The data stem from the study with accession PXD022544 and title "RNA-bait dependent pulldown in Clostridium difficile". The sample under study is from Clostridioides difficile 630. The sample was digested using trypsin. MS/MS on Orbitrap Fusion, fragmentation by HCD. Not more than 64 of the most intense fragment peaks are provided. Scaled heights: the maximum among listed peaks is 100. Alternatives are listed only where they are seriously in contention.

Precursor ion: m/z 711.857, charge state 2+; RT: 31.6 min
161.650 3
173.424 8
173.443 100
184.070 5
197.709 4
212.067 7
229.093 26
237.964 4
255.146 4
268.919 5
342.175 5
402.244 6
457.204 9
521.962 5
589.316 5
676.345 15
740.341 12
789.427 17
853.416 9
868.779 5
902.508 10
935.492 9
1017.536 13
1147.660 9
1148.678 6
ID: NNLDLLSAYM(ox)PR
How sure: probable
Mods: oxidation on M10; Monoisotopic mass: 1421.6973 Da; Bonds covered: 5 of 11; Protein match: Uncharacterized protein (CD630_27160, Q183F1); Residues: 469-480; Observed mass: 1421.699 Da; Order not shown by the fragments: S7-R12
Labelled peaks:
  740.341 y6
  853.416 y7
  229.093 b2
  342.175 b3
  457.204 b4
  255.146 y2-17
  676.345 y6-64
  789.427 y7-64
  902.508 y8-64
  1017.536 y9-64
  212.067 b2-17